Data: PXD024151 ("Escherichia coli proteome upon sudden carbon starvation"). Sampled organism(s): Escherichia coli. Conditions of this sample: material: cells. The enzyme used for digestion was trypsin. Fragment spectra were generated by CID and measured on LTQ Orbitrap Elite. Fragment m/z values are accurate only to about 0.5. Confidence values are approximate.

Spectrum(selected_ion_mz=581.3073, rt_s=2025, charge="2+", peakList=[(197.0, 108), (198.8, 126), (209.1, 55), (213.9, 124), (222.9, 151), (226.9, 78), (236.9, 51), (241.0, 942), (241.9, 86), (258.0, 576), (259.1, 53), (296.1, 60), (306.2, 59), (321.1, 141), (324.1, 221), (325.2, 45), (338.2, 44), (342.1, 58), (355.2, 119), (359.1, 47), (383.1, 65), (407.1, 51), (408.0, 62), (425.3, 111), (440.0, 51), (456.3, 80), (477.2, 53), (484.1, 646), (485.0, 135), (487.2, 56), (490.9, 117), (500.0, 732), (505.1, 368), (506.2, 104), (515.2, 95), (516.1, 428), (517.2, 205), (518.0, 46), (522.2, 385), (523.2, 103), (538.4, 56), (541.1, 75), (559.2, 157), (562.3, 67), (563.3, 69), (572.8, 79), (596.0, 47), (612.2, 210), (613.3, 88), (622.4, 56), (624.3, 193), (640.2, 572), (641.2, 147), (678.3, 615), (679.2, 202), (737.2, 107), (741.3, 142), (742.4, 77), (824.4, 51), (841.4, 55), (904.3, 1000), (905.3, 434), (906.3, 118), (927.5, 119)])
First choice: TRPEGVPSRY
Estimated probability: 99%
Not ruled out: n/a
Molecular formula: C50H80N16O16; Theoretical neutral mass: 1160.5938 Da; Bond coverage: 6 of 9; Source protein: Lipid A biosynthesis lauroyltransferase (lpxL, P0ACV1); Taxon: Escherichia coli; Order taken from the database: T1-R2, P3-E4, R9-Y10
Annotated peaks:
241.0 → b_2-NH3
258.0 → b_2
321.1 → y_2-NH3 or b_6++
407.1 → y_3-H2O
408.0 → y_3-NH3
484.1 → b_4
485.0 → b_4 isotope
505.1 → y_4-NH3
506.2 → y_4-NH3 isotope
522.2 → y_4
523.2 → y_4 isotope
541.1 → b_5
612.2 → a_6
640.2 → b_6
641.2 → b_6 isotope
678.3 → y_6
679.2 → y_6 isotope
737.2 → b_7
824.4 → b_8
904.3 → y_8
905.3 → y_8 isotope